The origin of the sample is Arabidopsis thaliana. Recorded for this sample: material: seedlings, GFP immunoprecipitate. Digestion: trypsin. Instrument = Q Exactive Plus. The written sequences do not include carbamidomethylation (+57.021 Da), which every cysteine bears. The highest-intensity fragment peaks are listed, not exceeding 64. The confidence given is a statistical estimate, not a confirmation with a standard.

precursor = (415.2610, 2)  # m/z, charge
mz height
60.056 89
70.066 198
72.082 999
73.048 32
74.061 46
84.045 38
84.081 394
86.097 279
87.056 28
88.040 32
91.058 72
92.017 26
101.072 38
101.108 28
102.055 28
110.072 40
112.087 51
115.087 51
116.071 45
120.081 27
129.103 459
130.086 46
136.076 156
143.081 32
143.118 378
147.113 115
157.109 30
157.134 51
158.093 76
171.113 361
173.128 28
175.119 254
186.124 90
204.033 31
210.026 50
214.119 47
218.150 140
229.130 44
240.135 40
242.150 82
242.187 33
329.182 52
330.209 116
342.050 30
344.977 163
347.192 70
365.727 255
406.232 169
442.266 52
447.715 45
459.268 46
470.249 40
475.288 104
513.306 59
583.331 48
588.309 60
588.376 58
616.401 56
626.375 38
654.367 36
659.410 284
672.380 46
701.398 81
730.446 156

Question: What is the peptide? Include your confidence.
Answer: VAALKEAK 99%

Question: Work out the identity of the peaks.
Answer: 147.113 is y1 +K, 218.150 is y2 +A, 347.192 is y3 +E, 475.288 is y4 +K, 588.376 is y5 +L, 659.410 is y6 +A, 330.209 is y6^2+, 730.446 is y7 +A, 365.727 is y7^2+, 171.113 is b2 +VA, 242.150 is b3 +A, 129.103 is y1-18, 130.086 is y1-17, 329.182 is y3-18, 143.118 is a2, 115.087 is int AA-28, 143.081 is int AA, 242.187 is int LK, 442.266 is int ALKE, 72.082 is V immonium, 84.045 is E-18 immonium, 84.081 is K-17 immonium, 86.097 is L/I immonium, 101.108 is K immonium, 102.055 is E immonium

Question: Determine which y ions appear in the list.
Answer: y1, y2, y3, y4, y5, y6 and y7.

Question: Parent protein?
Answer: Large ribosomal subunit protein eL27x (RPL27C, P51419), residues 107 to 114; the same sequence is also encoded elsewhere (other genes: 1).

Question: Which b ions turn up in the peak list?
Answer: b2 and b3.

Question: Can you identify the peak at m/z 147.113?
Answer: m/z 147.113: y1, the last residue (K), charge 1+.